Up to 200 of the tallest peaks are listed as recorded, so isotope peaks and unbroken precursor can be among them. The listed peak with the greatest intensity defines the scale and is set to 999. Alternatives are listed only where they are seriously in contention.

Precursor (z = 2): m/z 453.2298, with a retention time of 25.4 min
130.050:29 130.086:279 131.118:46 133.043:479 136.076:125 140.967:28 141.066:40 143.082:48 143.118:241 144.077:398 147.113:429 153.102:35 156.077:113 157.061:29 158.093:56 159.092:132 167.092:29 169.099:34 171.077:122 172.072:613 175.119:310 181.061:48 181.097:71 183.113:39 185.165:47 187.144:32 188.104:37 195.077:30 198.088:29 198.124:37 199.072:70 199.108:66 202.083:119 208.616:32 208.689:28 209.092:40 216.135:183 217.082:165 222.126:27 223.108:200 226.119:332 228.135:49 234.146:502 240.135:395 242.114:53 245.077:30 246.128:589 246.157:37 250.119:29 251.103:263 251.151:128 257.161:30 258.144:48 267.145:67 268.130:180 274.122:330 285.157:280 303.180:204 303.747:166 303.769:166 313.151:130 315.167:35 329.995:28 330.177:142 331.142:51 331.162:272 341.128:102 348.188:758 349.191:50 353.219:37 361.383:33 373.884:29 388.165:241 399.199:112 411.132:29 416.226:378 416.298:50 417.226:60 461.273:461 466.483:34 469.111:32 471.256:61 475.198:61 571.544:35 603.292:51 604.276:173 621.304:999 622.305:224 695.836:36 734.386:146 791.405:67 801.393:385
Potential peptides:
1. NGLC[Carbamidomethyl]INSK, confident
Molecular formula: C36H64N12O13S; Intensity explained: 59%; Backbone bonds with an ion: 7 of 7; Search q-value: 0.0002; Protein's organism: Equus caballus; Residues the ladder does not order: none
Interpreted peaks:
  130.09 y1-NH3
  133.04 immonium C(cam)
  144.08 a2
  147.11 y1
  172.07 b2
  202.08 int. NS
  216.14 y2-H2O
  228.14 int. IN
  234.15 y2
  246.13 int. LC[Carbamidomethyl]-CO
  257.16 a3
  267.15 b3-H2O
  268.13 b3-NH3
  274.12 int. LC[Carbamidomethyl]
  285.16 b3
  315.17 int. INS
  330.18 y3-H2O
  331.14 int. GLC[Carbamidomethyl]
  331.16 y3-NH3
  348.19 y3
  349.19 y3 isotope
  388.17 int. C[Carbamidomethyl]IN
  461.27 y4
  475.20 int. C[Carbamidomethyl]INS
  603.29 y5-H2O
  604.28 y5-NH3
  621.30 y5
  622.31 y5 isotope
  734.39 y6
  791.41 y7

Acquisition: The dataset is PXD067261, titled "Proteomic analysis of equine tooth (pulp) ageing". Species: Equus caballus. The enzyme used for digestion was trypsin. The instrument in this experiment was Q Exactive HF.